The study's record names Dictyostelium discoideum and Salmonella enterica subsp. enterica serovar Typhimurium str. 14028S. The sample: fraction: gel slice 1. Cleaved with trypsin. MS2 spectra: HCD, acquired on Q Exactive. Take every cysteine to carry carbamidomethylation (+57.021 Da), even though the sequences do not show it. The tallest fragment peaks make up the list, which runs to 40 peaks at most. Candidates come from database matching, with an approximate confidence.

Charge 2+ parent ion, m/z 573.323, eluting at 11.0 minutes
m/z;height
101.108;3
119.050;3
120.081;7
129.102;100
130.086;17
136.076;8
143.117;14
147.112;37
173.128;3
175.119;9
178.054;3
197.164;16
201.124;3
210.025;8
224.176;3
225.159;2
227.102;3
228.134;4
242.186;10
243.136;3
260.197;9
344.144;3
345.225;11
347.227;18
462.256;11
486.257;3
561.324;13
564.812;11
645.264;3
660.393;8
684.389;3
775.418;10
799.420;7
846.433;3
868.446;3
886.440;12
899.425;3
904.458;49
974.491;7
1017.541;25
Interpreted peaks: 147.112 is y1 +K, 260.197 is y2 +I, 347.227 is y3 +S, 462.256 is y4 +D, 561.324 is y5 +V, 660.393 is y6 +V, 775.418 is y7 +D, 904.458 is y8 +E, 1017.541 is y9 +I, 242.186 is b2 +KI, 486.257 is b4 +ED, 684.389 is b6 +VV, 799.420 is b7 +D, 886.440 is b8 +S, 129.102 is y1-H2O, 130.086 is y1-NH3, 224.176 is b2-H2O, 225.159 is b2-NH3, 868.446 is b8-H2O, 101.108 is a1, 564.812 is precursor-NH3^2, 173.128 is int(SI-CO), 201.124 is int(SI), 243.136 is int(IE), 344.144 is int(EDV)
Possible sequences: {"KIEDVVDSIK": "99%"}
Modifications: none | Elemental formula: C50H88N12O18 | Monoisotopic mass: 1144.6340 Da | Source protein: Emp24/gp25L/p24 family protein (empD, Q769F6) | Protein positions: 156-165 | Protein's organism: Dictyostelium discoideum | Measured neutral mass: 1144.631 Da | Order not fixed by the main ion series: none